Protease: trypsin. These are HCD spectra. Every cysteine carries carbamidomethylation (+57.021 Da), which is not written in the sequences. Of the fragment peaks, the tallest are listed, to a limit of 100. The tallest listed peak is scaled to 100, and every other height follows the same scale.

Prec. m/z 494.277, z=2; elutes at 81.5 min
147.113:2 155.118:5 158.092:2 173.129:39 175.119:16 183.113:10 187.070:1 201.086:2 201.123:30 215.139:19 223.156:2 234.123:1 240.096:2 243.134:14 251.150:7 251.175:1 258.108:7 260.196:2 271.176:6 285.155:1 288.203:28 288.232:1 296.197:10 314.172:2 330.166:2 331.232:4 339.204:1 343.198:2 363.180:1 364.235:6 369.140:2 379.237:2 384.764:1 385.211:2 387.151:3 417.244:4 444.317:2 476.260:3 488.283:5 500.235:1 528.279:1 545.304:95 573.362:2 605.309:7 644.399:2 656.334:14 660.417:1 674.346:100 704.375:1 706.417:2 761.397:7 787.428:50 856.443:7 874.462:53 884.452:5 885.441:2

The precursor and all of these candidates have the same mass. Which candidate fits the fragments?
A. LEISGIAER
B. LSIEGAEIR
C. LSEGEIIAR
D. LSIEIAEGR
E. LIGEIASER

B fits best.

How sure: 99%
Marked peaks: {"175.119": "y1 +R", "288.203": "y2 +I", "417.244": "y3 +E", "488.283": "y4 +A", "545.304": "y5 +G", "674.346": "y6 +E", "787.428": "y7 +I", "874.462": "y8 +S", "201.123": "b2 +LS", "158.092": "y1-NH3", "271.176": "y2-NH3", "528.279": "y5-NH3", "656.334": "y6-H2O", "385.211": "y7-H2O++", "183.113": "b2-H2O", "296.197": "b3-H2O", "173.129": "a2", "187.070": "EG internal", "201.086": "AE internal", "215.139": "IE-CO internal", "240.096": "EGA-H2O internal", "243.134": "IE internal", "258.108": "EGA internal", "314.172": "AEI internal", "330.166": "SIE internal", "387.151": "EGAE internal"}